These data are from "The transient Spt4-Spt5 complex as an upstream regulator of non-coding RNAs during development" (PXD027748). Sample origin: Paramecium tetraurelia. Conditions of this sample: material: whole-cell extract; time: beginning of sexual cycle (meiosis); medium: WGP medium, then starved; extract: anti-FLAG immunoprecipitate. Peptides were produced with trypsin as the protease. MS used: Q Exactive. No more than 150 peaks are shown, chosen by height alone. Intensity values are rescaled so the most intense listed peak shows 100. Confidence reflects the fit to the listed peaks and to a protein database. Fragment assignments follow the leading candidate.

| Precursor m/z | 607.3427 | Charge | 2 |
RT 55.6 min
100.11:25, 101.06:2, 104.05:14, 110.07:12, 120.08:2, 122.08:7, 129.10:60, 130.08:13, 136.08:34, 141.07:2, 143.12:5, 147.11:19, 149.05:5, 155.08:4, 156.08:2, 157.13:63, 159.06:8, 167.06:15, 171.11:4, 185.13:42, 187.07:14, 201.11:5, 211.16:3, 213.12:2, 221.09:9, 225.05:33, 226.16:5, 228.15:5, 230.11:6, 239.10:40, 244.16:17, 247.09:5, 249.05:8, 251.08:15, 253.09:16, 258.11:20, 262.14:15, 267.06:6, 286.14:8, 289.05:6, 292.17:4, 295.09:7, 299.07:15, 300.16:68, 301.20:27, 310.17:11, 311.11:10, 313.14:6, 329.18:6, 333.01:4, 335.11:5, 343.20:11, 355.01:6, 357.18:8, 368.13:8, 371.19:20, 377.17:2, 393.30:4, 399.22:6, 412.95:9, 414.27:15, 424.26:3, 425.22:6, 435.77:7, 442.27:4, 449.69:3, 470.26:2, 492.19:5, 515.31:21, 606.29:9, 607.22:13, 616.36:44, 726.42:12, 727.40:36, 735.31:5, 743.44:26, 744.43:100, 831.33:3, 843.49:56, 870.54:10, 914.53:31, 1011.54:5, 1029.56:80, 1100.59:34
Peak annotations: 147.11 (y1 +K) | 414.27 (y4 +LGP) | 616.36 (y6 +TT) | 744.43 (y7 +Q) | 843.49 (y8 +V) | 914.53 (y9 +A) | 1029.56 (y10 +D) | 1100.59 (y11 +A) | 185.13 (b2 +LA) | 300.16 (b3 +D) | 371.19 (b4 +A) | 470.26 (b5 +V) | 129.10 (y1-18) | 130.08 (y1-17) | 726.42 (y7-18) | 727.40 (y7-17) | 1011.54 (y10-18) | 157.13 (a2) | 343.20 (a4) | 442.27 (a5) | 143.12 (AV-28 internal) | 155.08 (GP internal) | 171.11 (AV internal) | 187.07 (AD internal) | 230.11 (QT internal) | 286.14 (DAV internal) | 329.18 (VQT internal) | 357.18 (ADAV internal)
ID: LADAVQTTLGPK
Probability correct: 99%
Modified residues: none; Chemical formula: C53H92N14O18; Precursor error: -0.5 ppm; Intensity explained: 57%; Cleavages seen: 8 of 11; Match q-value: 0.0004